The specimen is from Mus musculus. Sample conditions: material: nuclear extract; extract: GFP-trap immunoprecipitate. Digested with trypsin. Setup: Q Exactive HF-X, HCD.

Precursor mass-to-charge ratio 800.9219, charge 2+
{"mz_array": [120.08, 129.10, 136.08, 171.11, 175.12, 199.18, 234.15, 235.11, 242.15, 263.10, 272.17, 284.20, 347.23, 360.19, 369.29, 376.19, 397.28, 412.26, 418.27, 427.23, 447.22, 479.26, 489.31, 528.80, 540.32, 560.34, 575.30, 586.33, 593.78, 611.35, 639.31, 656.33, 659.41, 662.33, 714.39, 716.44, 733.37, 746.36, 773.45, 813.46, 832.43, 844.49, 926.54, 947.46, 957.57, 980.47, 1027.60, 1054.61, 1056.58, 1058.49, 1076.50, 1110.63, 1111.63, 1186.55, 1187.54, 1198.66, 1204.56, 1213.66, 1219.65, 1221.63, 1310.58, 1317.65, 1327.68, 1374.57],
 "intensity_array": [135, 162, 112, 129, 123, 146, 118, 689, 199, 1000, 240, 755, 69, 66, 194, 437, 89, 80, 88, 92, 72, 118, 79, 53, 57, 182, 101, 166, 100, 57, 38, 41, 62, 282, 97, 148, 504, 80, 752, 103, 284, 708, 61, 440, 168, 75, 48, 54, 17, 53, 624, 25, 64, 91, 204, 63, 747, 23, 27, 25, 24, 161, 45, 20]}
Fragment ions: 175.12 y1+ +R, 272.17 y2+ +P, 575.30 y5+ +SCI, 662.33 y6+ +S, 733.37 y7+ +A, 832.43 y8+ +V, 947.46 y9+ +D, 1076.50 y10+ +E, 1204.56 y11+ +Q, 1317.65 y12+ +I, 171.11 b2+ +LG, 284.20 b3+ +L, 397.28 b4+ +I, 1058.49 y10-H2O+, 1186.55 y11-H2O+, 1187.54 y11-NH3+, 593.78 y11-H2O++, 369.29 a4+, 242.15 IQ internal, 412.26 GLIQ internal
Best candidate: LGLIQEDVASSCIPR
Confidence in the match: confident, 99%
Modifications: none
Chemical formula: C68H117N19O23S
Monoisotopic mass: 1599.8290 Da
Error: +0.1 ppm
Backbone bonds with an ion: 11 of 14
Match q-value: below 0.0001
From protein: Serine/arginine repetitive matrix protein 2 (Srrm2, Q8BTI8)
Location: 1133-1147
Observed mass: 1599.829 Da
Order not fixed by the main ion series: L1-G2, S11-I13